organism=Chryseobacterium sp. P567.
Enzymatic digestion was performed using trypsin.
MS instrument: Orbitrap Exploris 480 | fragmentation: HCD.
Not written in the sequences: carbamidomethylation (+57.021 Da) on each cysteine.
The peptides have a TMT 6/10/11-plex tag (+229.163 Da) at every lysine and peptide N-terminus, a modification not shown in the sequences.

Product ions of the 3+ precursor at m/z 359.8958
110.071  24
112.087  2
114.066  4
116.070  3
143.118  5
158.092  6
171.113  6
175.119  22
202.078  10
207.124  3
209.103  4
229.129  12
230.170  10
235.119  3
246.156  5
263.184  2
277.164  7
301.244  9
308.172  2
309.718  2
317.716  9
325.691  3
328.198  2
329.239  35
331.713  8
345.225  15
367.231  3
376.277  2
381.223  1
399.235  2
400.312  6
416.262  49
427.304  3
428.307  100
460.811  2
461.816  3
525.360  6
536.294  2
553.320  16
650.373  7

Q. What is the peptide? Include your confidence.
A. VVPHAVAR
Match confidence: near certain, 99%

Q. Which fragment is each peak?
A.
  110.071 Imm-H
  112.087 Imm-R-NH3
  143.118 internal-AV-CO
  158.092 y1-NH3+
  171.113 internal-AV
  175.119 y1+
  207.124 internal-PH-CO
  209.103 internal-HA
  229.129 y2-NH3+
  230.170 tag ion
  235.119 internal-PH
  246.156 y2+
  277.164 y5++
  301.244 a1+
  308.172 internal-HAV
  325.691 y6++
  328.198 y3-NH3+
  329.239 b1+
  331.713 b4++
  345.225 y3+
  367.231 b5++
  399.235 y4-NH3+
  400.312 a2+
  416.262 y4+
  428.307 b2+
  525.360 b3+
  536.294 y5-NH3+
  553.320 y5+
  650.373 y6+

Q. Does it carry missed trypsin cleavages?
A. No site was missed.

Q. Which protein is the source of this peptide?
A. 2,3,4,5-tetrahydropyridine-2,6-dicarboxylate N-succinyltransferase (EU348_22280, A0A411DTN9, Chryseobacterium indologenes), residues 94 to 101.

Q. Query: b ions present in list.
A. b1, b2, b3, b4 and b5.

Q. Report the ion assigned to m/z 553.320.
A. Assignment for m/z 553.320: y5+, i.e. the last 5 residues (HAVAR), charge 1+.